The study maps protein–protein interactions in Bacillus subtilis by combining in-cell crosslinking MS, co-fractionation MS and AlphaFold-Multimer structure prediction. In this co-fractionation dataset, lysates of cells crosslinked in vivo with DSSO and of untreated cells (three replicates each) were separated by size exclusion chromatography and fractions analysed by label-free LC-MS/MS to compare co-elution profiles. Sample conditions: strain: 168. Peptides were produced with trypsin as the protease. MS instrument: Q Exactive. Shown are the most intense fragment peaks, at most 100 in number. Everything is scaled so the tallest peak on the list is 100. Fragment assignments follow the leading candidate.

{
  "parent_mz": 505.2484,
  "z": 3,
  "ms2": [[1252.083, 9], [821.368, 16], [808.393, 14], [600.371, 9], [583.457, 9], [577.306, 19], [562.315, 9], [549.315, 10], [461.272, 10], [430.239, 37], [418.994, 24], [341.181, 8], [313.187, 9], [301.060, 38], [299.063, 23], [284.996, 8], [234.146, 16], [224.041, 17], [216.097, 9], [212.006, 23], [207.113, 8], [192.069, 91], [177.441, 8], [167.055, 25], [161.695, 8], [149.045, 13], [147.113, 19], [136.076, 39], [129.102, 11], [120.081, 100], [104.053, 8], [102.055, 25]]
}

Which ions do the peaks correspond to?
147.11 y1; 234.15 y2; 461.27 y4; 562.32 y5; 808.39 y7; 430.24 b4; 577.31 b5; 821.37 b7; 129.10 y1-H2O; 120.08 b2-NH3++; 207.11 b4-NH3++; 549.32 a5; 102.06 immonium E; 104.05 immonium M

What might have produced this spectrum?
{"RVSSFEDMTNLSK": 0.99}

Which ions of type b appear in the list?
b4, b5 and b7.

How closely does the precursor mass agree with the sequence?
-0.6 ppm, based on a calculated m/z of 505.2487.

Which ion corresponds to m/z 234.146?
The annotation at m/z 234.146 is y2, which stands for the last 2 residues (SK), charge 1+.

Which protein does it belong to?
Probable dual-specificity RNA methyltransferase RlmN (rlmN, O34617), residues 53 to 65.